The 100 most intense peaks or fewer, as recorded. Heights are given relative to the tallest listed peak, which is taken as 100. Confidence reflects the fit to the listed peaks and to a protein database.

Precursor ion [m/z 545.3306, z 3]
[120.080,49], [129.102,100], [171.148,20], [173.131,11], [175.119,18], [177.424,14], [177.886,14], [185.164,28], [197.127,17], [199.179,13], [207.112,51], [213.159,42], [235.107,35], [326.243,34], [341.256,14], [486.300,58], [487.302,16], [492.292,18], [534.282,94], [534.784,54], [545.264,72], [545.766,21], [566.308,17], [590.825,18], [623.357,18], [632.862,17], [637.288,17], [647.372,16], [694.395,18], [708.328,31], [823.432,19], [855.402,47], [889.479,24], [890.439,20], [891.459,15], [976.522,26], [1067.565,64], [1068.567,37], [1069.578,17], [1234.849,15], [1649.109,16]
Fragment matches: y1 at 175.119 | y4 at 486.300 | y5 at 623.357 | y6 at 694.395 | y7 at 823.432 | y9 at 1067.565 | y9(2+) at 534.282 | y10(2+) at 590.825 | y11(2+) at 647.372 | b3 at 341.256 | int(LVI) at 326.243 | imm F at 120.080 | y4 13C at 487.302 | y9(2+) 13C at 534.784 | y9 13C at 1068.567 | y9 13C2 at 1069.578
Interpretation: KLVILPFEAHPTIR (99%)
Modified residues: none
Formula: C78H128N20O18
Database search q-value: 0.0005
From protein: Intron-binding protein aquarius (emb-4, Q9U1Q7)
Protein positions: 1331-1344
Measured neutral mass: 1632.970 Da
Residues the ladder does not order: K1-V3, P6-F7, P11-I13

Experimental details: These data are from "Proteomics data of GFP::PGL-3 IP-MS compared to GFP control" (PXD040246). Sample species: Caenorhabditis elegans. The sample: material: embryos; treatment: heat stress (26 °C); extract: GFP-Trap immunoprecipitation. Proteolysis was carried out with trypsin. Spectra from Orbitrap Exploris 480, fragmentation method HCD.